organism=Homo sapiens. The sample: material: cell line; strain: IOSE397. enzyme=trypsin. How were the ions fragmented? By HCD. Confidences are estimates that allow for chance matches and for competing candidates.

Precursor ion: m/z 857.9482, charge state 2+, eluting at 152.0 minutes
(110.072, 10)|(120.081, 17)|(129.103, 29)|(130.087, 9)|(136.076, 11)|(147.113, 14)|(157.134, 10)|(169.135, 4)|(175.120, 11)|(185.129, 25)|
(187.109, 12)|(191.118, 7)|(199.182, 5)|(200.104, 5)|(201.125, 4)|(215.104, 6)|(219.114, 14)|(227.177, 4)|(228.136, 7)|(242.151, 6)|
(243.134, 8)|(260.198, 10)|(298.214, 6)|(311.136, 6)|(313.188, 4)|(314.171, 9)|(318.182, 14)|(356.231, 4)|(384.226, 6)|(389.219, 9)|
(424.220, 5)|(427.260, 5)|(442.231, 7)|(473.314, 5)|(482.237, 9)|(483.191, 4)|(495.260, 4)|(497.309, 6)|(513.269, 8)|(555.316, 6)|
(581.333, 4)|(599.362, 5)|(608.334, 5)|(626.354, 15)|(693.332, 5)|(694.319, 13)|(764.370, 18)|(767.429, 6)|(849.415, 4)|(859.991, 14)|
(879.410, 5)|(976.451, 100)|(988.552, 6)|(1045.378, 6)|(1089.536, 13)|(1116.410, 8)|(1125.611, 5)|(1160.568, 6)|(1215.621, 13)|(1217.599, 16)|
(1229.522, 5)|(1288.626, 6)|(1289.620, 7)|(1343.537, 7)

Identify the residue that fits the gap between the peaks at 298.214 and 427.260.
Here the gap is 129.046, a match for glutamate (E) with its residue mass of 129.043.

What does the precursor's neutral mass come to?
1713.882 Da. Working: subtract the proton mass 1.00728 from the m/z, then multiply by 2.

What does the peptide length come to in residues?
Length: 17 residues.

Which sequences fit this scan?
ALLEAGALPN[+0.9840]APNSYGR
Reliability: very likely
Alternative assignments: ALLEAGALPNAPN[+0.9840]SYGR, long shot

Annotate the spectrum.
imm. Y	136.076
a2+	157.134
y1+	175.120
b2+	185.129
int LL-CO	199.182
int AGA	200.104
int LL	227.177
int GAL	242.151
int LE	243.134
b3+	298.214
int AGAL	313.188
int LEA	314.171
b4+	427.260
y4+	482.237
b6+	555.316
b7-H2O+	608.334
b7+	626.354
y6+	693.332
y7+	764.370
y8+	879.410
y9+	976.451
y10+	1089.536
y11+	1160.568
y12+	1217.599
y13+	1288.626
y13+ iso1	1289.620